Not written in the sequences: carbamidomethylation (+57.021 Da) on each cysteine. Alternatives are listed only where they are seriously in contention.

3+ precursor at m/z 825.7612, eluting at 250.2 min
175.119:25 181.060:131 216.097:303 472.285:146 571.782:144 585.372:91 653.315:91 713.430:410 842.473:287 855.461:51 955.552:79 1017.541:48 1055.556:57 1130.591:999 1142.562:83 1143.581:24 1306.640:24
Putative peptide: SQPEFTRPVWEYLEGALSPLR - 0.90
Modifications: none
Precursor error: +1.0 ppm
Explained intensity: 83%
Bond coverage: 8 of 20
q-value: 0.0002
Protein: Membrane-bound lytic murein transglycosylase (PP_4798, Q88DM7)
Neutral mass: 2474.262 Da
Interpreted peaks:
| m/z | ion |
|---|---|
| 175.119 | y1 |
| 216.097 | b2 |
| 472.285 | y4 |
| 585.372 | y5 |
| 713.430 | y7 |
| 842.473 | y8 |
| 955.552 | y9 |
| 1017.541 | y17^2 |
| 1130.591 | y19^2 |
| 1142.562 | b20-NH3^2 |

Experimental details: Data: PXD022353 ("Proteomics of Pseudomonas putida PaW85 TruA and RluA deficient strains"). Sample organism: Pseudomonas putida KT2440. Cells grown in M9 glucose + casamino acids to mid-log (OD580 ~1.0); whole-cell proteome trypsin digested; label-free LC-MS/MS on Agilent 1200 nanoLC with LTQ Orbitrap XL; MaxQuant/Perseus quantification. Recorded for this sample: strain: PaW85 (KT2440 isogenic); material: whole cells; genotype: wild type; medium: M9 glucose + casamino acids; time: mid-log phase. The proteins underwent trypsin digestion. Mass spectrometer used: LTQ Orbitrap XL.